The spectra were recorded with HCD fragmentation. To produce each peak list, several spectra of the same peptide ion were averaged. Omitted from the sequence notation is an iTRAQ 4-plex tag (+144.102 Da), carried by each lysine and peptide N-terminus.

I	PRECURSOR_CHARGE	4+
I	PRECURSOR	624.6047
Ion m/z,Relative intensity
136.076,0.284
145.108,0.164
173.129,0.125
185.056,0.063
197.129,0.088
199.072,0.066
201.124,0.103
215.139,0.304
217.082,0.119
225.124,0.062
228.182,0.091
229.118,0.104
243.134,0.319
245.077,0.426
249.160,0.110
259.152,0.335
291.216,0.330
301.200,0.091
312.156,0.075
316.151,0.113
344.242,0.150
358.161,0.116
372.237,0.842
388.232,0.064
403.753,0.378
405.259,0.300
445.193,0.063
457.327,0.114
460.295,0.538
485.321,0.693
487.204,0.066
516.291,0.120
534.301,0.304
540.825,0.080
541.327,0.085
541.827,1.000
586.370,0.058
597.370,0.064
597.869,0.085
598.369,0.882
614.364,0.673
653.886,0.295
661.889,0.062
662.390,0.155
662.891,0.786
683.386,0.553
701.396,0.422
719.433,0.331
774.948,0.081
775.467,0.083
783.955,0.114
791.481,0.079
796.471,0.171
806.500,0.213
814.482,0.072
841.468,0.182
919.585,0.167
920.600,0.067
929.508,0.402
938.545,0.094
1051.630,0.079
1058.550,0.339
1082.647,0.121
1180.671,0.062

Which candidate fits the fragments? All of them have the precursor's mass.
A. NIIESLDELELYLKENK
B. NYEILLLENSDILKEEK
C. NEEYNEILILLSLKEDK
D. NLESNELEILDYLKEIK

Option: A; peptide: NIIESLDELELYLKENK. In terms of matched b and y ions, the counts are 22 for A, 3 for B, 3 for C and 4 for D.

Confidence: confident, 99%
Annotated peaks:
291.216,y1
405.259,y2
534.301,y3
806.500,y4
403.753,y4(2+)
919.585,y5
460.295,y5(2+)
1082.647,y6
541.827,y6(2+)
598.369,y7(2+)
662.891,y8(2+)
719.433,y9(2+)
783.955,y10(2+)
841.468,y11(2+)
259.152,b1
372.237,b2
485.321,b3
614.364,b4
701.396,b5
814.482,b6
929.508,b7
1058.550,b8
388.232,y2-17
516.291,y3-18
653.886,y8-18(2+)
774.948,y10-18(2+)
683.386,b5-18
796.471,b6-18
344.242,a2
457.327,a3
586.370,a4
173.129,internal-SL-28
199.072,internal-ES-18
201.124,internal-SL
215.139,internal-IE-28
217.082,internal-ES
225.124,internal-IE-18
229.118,internal-LD
243.134,internal-IE
245.077,internal-DE
316.151,internal-SLD
358.161,internal-LDE
445.193,internal-ESLD
487.204,internal-DELE
136.076,Imm-Y
145.108,intact tag
920.600,y5 13C